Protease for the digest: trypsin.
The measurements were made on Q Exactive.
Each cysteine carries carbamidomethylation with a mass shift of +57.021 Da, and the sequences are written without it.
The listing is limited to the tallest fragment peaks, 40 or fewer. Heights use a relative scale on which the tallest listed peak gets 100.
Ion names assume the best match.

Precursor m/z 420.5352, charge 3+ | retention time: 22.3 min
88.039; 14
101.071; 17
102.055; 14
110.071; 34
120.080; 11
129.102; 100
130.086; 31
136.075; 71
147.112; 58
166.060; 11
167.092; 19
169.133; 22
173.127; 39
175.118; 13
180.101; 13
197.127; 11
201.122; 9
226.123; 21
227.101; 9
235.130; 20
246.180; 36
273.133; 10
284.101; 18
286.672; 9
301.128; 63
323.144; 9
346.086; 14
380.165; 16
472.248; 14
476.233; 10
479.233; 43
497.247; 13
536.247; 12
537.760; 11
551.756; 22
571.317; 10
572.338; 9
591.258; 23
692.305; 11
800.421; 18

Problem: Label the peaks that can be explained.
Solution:
88.039	D immonium
110.071	H immonium
129.102	y1-H2O
130.086	y1-NH3
136.075	Y immonium
147.112	y1
169.133	internal-PV-CO
197.127	internal-PV
246.180	y2
273.133	a2
301.128	b2
346.086	internal-DDD
380.165	b3-H2O
476.233	y4
479.233	b4-H2O
497.247	b4
591.258	y5
692.305	y6

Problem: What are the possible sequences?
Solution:
1. YHPVATDDDVK, 99%

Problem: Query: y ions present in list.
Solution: y1, y2, y4, y5 and y6.

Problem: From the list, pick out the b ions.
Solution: b2 and b4.